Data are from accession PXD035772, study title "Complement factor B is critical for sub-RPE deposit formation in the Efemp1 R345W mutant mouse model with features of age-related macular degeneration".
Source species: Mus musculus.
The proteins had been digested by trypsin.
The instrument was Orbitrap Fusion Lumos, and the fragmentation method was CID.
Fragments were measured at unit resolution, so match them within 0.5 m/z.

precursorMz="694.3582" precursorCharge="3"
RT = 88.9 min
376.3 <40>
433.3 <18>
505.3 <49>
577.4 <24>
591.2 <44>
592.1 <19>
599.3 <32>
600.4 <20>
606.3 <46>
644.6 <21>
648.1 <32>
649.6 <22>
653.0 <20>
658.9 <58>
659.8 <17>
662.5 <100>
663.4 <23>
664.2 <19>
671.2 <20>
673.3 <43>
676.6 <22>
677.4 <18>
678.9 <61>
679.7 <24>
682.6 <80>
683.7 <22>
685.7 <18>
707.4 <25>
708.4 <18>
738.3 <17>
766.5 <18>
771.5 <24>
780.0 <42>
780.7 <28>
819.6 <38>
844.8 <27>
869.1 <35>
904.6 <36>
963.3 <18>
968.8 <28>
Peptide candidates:
1. [TMT6plex]-SNC[Carbamidomethyl]VPPPETYTTEK[TMT6plex]: 99%
Modifications: a TMT 6/10/11-plex tag on the N-terminus, carbamidomethylation on C3 and a TMT 6/10/11-plex tag on K14
Formula: C85[13C]8H147N19[15N]2O30S
Matched intensity: 36%
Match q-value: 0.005
Organism: Mus musculus
Identified fragments: y1 376.3, y2 505.3, b3 591.2, b3 M+1 592.1, y8(2+) 599.3, y3 606.3, y9(2+) 648.1, b4-NH3 673.3, b10-H2O(2+) 678.9, y4 707.4, b11(2+) 738.3, b12-H2O(2+) 780.0